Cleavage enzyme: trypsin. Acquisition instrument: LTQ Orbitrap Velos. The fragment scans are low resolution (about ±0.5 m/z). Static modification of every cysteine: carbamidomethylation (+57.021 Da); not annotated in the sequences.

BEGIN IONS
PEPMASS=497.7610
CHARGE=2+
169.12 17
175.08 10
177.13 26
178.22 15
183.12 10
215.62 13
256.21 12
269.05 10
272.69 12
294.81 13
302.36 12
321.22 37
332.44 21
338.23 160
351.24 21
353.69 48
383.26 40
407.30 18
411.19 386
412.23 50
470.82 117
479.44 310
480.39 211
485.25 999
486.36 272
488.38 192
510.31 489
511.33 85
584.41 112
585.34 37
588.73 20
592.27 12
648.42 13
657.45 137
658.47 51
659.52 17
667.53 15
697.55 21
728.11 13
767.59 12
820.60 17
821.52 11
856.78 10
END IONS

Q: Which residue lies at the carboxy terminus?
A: That is arginine (R).

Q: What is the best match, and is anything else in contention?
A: [-17.0265]-QWLVFYR
Confidence in the match: almost certain, 99%

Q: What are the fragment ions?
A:
y2-NH3	321.22
y2	338.23
a3	383.26
b3	411.19
b3 iso1	412.23
y3	485.25
y3 iso1	486.36
b4	510.31
b4 iso1	511.33
y4	584.41
y4 iso1	585.34
b5	657.45
b5 iso1	658.47
y5	697.55

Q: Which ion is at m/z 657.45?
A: That's b5 at m/z 657.45, in other words the first 5 residues (QWLVF), charge 1+.